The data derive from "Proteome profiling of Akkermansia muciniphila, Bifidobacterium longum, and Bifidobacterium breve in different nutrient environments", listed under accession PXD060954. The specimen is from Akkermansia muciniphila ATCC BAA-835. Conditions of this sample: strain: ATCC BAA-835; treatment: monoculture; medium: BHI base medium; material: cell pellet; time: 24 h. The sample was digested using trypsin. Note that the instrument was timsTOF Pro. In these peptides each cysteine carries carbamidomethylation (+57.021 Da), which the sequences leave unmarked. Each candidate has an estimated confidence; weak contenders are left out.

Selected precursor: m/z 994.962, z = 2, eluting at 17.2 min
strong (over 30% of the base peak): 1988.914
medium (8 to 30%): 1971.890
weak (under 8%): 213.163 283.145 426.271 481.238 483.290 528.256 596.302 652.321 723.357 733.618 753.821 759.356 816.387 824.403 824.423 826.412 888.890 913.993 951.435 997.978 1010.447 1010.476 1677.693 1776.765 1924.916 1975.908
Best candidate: VLVNGGEM(+15.99)YGETAGCFIR
Confidence in the match: confident
Monoisotopic mass: 1987.9132 Da
Bond coverage: 9 of 17
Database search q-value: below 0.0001
Protein: cysteine-S-conjugate beta-lyase (Amuc_1798, B2UN05)
Species: Akkermansia muciniphila
Observed mass: 1987.909 Da
Interpreted peaks: b2 = 213.163; b4 = 426.271; b5 = 483.290; y5 = 652.321; y6 = 723.357; y13^2 = 753.821; b8 = 816.387; y7 = 824.403; y16^2 = 888.890; y9 = 1010.476; y15 = 1677.693; y16 = 1776.765; prec = 1988.914